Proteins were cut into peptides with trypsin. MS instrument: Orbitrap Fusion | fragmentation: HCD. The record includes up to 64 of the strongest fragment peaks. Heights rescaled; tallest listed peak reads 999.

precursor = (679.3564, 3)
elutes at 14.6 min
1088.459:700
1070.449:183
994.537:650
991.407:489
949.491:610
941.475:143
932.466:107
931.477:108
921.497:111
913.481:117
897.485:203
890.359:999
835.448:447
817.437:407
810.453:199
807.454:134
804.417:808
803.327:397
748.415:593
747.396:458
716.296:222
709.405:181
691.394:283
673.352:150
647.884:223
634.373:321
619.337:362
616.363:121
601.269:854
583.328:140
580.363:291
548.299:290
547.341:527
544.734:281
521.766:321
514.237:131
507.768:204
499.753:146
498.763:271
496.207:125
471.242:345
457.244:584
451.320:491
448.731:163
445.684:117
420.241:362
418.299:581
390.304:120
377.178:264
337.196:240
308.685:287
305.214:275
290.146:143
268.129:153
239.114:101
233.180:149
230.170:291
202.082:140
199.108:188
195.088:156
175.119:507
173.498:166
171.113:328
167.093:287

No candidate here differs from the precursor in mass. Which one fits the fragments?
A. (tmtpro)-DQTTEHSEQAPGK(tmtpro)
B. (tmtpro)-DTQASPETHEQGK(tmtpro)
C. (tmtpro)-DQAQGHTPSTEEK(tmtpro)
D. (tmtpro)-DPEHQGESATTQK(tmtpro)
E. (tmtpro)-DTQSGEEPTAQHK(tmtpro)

C.

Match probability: 99%
Fragment matches: {"y1+": 451.320, "y2+": 580.363, "y3+": 709.405, "y4+": 810.453, "y5+": 897.485, "y6+": 994.537, "b1+": 420.241, "b2+": 548.299, "b3+": 619.337, "b4+": 747.396, "b5+": 804.417, "b6+": 941.475, "b6++": 471.242, "b7++": 521.766, "y3-H2O+": 691.394, "a6+": 913.481, "precursor-H2O+++": 673.352, "tag ion": 305.214}
Apparently also in the isolation window: (tmtpro)-LESGGSNPTSSDSHSDR (3+), giving y1+ 175.119, y2+ 290.146, y3+ 377.178, y4+ 514.237, b2+ 547.341, y5+ 601.269, b3+ 634.373, y6+ 716.296, b5+ 748.415, y7+ 803.327, b6+ 835.448, y8+ 890.359, b7+ 949.491, y9+ 991.407, y10+ 1088.459